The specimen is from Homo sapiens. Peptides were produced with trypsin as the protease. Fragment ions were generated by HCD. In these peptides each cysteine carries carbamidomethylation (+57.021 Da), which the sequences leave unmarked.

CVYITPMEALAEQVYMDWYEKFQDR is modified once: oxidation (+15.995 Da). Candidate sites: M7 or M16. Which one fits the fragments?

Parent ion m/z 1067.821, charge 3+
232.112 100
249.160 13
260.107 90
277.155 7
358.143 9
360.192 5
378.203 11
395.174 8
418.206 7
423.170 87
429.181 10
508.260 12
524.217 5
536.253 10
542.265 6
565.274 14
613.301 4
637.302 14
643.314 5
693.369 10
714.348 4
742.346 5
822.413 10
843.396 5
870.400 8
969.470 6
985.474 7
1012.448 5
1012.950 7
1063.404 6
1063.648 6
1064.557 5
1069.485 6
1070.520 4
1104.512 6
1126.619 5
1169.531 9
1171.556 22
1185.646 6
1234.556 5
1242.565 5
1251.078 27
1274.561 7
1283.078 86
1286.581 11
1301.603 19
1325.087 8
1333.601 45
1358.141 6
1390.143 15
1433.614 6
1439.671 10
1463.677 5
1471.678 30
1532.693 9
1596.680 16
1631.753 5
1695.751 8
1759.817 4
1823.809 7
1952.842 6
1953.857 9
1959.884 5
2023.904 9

The modification sits at M16, so the peptide is CVYITPMEALAEQVYM(+15.99)DWYEKFQDR. Localization to M16 is in line with y11 at 1596.680, y12 at 1695.751 and y15 at 2023.904; localization to M7 is not.

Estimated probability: 99%
Fragment ions: 232.112 (a2), 260.107 (b2), 423.170 (b3), 1283.078 (y20^2), 1333.601 (y21^2), 1471.678 (y23^2), 1251.078 (y20-CH4SO^2), 1171.556 (y8), 1301.603 (y21-CH4SO^2), 1596.680 (y11), 1390.143 (y22^2), 565.274 (y4), 637.302 (b5), 249.160 (int YI-CO), 508.260 (a4), 1286.581 (y9), 378.203 (int YIT), 822.413 (y6), 536.253 (b4), 693.369 (y5), 429.181 (int PMEA), 1439.671 (y23-CH4SO^2), 1953.857 (y14 13C), 2023.904 (y15), 1532.693 (y11-CH4SO), 358.143 (int PME), 395.174 (a3), 1325.087 (y21-NH3^2), 1695.751 (y12), 418.206 (y3), 1274.561 (y20-NH3^2), 277.155 (int YI), 1823.809 (y13), 1012.950 (y15^2 13C), 985.474 (y7), 1104.512 (y17^2), 542.265 (int PMEAL), 1433.614 (y10), 1952.842 (y14), 1358.141 (y22-CH4SO^2), 360.192 (int YIT-H2O), 1012.448 (y15^2), 1959.884 (y15-CH4SO), 1234.556 (y19^2), 1631.753 (y12-CH4SO), 1759.817 (y13-CH4SO), 613.301 (int PMEALA)